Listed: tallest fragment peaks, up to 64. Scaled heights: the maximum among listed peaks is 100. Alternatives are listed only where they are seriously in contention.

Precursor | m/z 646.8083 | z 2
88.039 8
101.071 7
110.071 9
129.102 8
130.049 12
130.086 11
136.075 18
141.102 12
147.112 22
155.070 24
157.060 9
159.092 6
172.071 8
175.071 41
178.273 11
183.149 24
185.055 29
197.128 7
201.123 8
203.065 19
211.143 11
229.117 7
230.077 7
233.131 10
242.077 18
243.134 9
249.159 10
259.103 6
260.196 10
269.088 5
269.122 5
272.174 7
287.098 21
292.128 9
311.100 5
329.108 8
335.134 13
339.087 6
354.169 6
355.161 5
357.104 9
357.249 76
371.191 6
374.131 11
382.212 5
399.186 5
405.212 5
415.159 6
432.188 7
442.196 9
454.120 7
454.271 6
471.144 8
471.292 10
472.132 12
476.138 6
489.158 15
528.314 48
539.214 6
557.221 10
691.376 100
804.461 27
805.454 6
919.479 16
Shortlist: {"DSGNDIYGNPIK": "99%"}
Cleavages seen: 9 of 11
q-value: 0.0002
Source protein: Metalloproteinase inhibitor 2 (TIMP2, P16035)
Location: 56-67
Cleavage: one end was not made by the enzyme
Interpreted peaks:
88.039: a1
129.102: y1-H2O
130.086: y1-NH3
136.075: imm. Y
147.112: y1
172.071: int(GN)
175.071: a2
183.149: int(PI-CO)
185.055: b2-H2O
201.123: int(DI-CO)
203.065: b2
211.143: int(PI)
229.117: int(DI)
230.077: int(ND)
242.077: b3-H2O
259.103: int(SGN)
260.196: y2
287.098: int(GND)
335.134: int(YGN)
357.104: b4-NH3
357.249: y3
374.131: b4
432.188: int(YGNP)
454.271: y4-NH3
471.144: b5-H2O
471.292: y4
472.132: b5-NH3
489.158: b5
528.314: y5
691.376: y6
804.461: y7
919.479: y8

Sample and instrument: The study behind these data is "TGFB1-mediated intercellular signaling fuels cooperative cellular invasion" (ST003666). Species: Homo sapiens. Conditioned media from leader and follower cultures; label-free LC-MS/MS proteomics on Orbitrap Fusion Lumos, searched against human UniProtKB/Swiss-Prot. Sample details: material: conditioned medium; strain: follower subpopulation. The protease used was trypsin. Data were collected with HCD fragmentation on Thermo Orbitrap Fusion Lumos Tribrid.